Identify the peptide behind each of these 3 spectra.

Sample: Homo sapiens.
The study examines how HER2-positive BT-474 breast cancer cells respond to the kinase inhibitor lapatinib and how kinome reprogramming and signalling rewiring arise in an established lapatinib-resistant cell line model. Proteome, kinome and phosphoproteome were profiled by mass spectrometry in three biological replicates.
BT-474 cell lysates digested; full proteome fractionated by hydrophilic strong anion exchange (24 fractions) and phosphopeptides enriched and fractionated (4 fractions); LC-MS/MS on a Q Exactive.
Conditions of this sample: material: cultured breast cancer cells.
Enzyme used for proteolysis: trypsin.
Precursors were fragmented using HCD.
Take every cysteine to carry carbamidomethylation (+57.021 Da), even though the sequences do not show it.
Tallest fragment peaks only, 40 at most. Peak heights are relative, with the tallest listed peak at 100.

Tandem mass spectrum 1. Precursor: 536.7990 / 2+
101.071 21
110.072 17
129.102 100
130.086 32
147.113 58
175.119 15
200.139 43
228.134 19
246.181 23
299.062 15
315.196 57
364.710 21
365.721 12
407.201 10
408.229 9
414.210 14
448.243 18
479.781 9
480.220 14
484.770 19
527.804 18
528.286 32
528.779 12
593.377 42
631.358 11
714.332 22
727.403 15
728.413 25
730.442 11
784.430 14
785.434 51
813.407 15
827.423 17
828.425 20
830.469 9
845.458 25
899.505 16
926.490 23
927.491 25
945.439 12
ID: NLDHPHIVK
Estimated confidence: 0.90
Could also be: n/a
Mods: none; Chemical formula: C48H77N15O13
Identified fragments:
101.071 21 none
110.072 17 immonium H
129.102 100 y1-H2O
130.086 32 y1-NH3
147.113 58 y1
175.119 15 none
200.139 43 a2
228.134 19 b2
246.181 23 y2
299.062 15 none
315.196 57 none
364.710 21 none
365.721 12 y6^2
407.201 10 none
408.229 9 none
414.210 14 b7^2
448.243 18 none
479.781 9 y8^2
480.220 14 b4
484.770 19 none
527.804 18 none
528.286 32 precursor-NH3^2
528.779 12 none
593.377 42 y5
631.358 11 none
714.332 22 b6
727.403 15 none
728.413 25 none
730.442 11 y6
784.430 14 none
785.434 51 none
813.407 15 none
827.423 17 b7
828.425 20 none
830.469 9 none
845.458 25 y7
899.505 16 none
926.490 23 b8
927.491 25 b8+i
945.439 12 none

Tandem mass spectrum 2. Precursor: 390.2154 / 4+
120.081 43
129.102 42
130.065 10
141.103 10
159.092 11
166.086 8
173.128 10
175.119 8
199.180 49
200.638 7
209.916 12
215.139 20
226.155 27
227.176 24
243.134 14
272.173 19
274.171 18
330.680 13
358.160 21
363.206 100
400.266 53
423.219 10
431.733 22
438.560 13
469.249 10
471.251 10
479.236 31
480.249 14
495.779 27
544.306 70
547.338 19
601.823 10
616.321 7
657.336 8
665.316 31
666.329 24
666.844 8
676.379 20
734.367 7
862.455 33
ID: ILEDPKWEFPRK
Estimated confidence: 0.99
Could also be: n/a
Mods: none; Chemical formula: C74H112N18O19; Species: Homo sapiens
Identified fragments:
120.081 43 immonium F
129.102 42 y1-H2O
130.065 10 none
141.103 10 none
159.092 11 immonium W
166.086 8 none
173.128 10 none
175.119 8 none
199.180 49 a2
200.638 7 y3^2
209.916 12 none
215.139 20 LE-CO internal
226.155 27 PK internal
227.176 24 b2
243.134 14 LE internal
272.173 19 none
274.171 18 y4^2
330.680 13 none
358.160 21 LED internal
363.206 100 y8^3
400.266 53 y3
423.219 10 y6-NH3^2
431.733 22 y6^2
438.560 13 none
469.249 10 none
471.251 10 b4
479.236 31 none
480.249 14 none
495.779 27 y7^2
544.306 70 y8^2
547.338 19 y4
601.823 10 y9^2
616.321 7 none
657.336 8 y10-H2O^2
665.316 31 none
666.329 24 none
666.844 8 none
676.379 20 y5
734.367 7 none
862.455 33 y6

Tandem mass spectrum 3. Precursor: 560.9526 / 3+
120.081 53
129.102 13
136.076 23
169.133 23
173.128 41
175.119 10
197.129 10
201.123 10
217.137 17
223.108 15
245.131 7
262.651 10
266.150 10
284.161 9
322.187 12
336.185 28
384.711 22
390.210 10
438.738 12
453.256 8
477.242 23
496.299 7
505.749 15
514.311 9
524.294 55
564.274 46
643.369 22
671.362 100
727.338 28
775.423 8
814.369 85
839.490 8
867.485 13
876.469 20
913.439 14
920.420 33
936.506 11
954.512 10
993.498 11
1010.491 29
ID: RPAQAFPVSYSSSGAR
Estimated confidence: 0.99
Could also be: n/a
Mods: none; Chemical formula: C73H113N23O23; Species: Homo sapiens
Identified fragments:
120.081 53 immonium F
129.102 13 none
136.076 23 immonium Y
169.133 23 PV-CO internal
173.128 41 none
175.119 10 y1
197.129 10 PV internal
201.123 10 none
217.137 17 none
223.108 15 none
245.131 7 none
262.651 10 b5^2
266.150 10 PVS-H2O internal
284.161 9 PVS internal
322.187 12 none
336.185 28 b6^2
384.711 22 b7^2
390.210 10 y4
438.738 12 none
453.256 8 b4
477.242 23 y5
496.299 7 a5
505.749 15 y10^2
514.311 9 none
524.294 55 b5
564.274 46 y6
643.369 22 a6
671.362 100 b6
727.338 28 y7
775.423 8 none
814.369 85 y8
839.490 8 a8
867.485 13 b8
876.469 20 none
913.439 14 y9
920.420 33 none
936.506 11 b9-H2O
954.512 10 b9
993.498 11 none
1010.491 29 y10